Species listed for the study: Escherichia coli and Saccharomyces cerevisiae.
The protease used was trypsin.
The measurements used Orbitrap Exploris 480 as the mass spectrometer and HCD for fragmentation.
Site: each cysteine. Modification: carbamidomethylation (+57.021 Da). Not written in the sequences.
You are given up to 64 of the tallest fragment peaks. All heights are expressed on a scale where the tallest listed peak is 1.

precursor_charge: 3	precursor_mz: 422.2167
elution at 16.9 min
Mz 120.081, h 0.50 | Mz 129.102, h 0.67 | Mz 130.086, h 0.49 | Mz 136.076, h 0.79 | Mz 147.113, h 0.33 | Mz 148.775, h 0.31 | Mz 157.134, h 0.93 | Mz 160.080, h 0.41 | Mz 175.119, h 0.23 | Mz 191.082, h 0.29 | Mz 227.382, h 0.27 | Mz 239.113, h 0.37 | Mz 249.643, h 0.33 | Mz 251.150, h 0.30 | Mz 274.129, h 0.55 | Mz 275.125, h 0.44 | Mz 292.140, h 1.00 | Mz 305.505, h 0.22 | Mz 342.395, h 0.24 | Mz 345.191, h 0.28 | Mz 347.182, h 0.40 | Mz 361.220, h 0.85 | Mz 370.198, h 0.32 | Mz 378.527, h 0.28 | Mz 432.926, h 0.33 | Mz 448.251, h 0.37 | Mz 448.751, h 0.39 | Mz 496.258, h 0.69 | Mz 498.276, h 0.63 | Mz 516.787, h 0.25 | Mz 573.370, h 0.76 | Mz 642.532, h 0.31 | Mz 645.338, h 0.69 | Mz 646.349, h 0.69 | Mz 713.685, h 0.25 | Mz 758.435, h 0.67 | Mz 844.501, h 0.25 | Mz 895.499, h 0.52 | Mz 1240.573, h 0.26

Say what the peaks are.
m/z 175.119: y1 +R
m/z 361.220: y3 +SV
m/z 498.276: y4 +H
m/z 249.643: y4++
m/z 645.338: y5 +F
m/z 758.435: y6 +L
m/z 895.499: y7 +H
m/z 448.251: y7++
m/z 516.787: y8++ +H
m/z 120.081: imm F
m/z 448.751: y7++ M+1

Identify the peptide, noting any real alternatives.
MTHHLFHSVR 0.99

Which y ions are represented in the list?
y1, y3, y4, y5, y6, y7 and y8.